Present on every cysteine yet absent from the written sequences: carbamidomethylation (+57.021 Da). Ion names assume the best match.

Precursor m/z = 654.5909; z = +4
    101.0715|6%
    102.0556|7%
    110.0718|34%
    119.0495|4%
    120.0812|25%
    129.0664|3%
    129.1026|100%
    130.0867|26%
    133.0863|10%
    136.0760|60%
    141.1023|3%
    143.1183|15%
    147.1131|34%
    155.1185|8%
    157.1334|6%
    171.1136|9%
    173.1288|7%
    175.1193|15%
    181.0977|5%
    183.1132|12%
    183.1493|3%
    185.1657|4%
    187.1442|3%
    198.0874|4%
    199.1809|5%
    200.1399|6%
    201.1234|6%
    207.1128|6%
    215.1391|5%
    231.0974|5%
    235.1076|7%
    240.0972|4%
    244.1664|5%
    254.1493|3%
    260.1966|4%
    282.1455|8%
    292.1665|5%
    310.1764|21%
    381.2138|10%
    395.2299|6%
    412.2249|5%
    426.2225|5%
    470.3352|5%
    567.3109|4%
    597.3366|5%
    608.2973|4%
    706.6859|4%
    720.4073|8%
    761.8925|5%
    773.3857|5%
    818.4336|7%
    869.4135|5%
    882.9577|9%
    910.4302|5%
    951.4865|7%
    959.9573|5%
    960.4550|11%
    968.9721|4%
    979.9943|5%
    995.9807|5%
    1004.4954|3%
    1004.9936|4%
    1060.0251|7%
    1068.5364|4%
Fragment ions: y(1)-H2O 129.1026; immonium Y 136.0760; y(1) 147.1131; immonium H 110.0718; y(1)-NH3 130.0867; y(2) 310.1764; int AV-CO 143.1183; b(2)-NH3 183.1132; b(17)-NH3++ iso1 960.4550; y(3) 381.2138; y(15)++ 882.9577; int AV 171.1136; immonium E 102.0556; int VT-CO 173.1288; int AY 235.1076; b(19)-NH3++ 1060.0251; y(14)++ 818.4336; y(16)++ 951.4865; int AY-CO 207.1128; immonium Q 101.0715; int VT 201.1234; b(2) 200.1399; y(2)-H2O 292.1665; y(13)++ 761.8925; b(17)-NH3++ 959.9573; int TE 231.0974; b(8)++ 426.2225; y(17)++ 979.9943; b(19)++ 1068.5364; b(16)+++ 608.2973; y(5) 567.3109; b(3)-H2O++ 141.1023
Interpretation: KAVTEQGHELSNEERNLLSVAYK - 0.99
Modifications: none
Molecular formula: C112H183N33O39
Mass error: -0.2 ppm
Bonds covered: 12 of 22
Organism: Homo sapiens

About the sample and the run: This one is from Homo sapiens. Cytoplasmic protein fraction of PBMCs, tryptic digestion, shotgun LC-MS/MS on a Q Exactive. Conditions of this sample: material: peripheral blood mononuclear cells; treatment: inflammatory stimulation; extract: cytoplasmic protein fraction; method: Q Exactive, shotgun LC-MS/MS. Fragmented by HCD.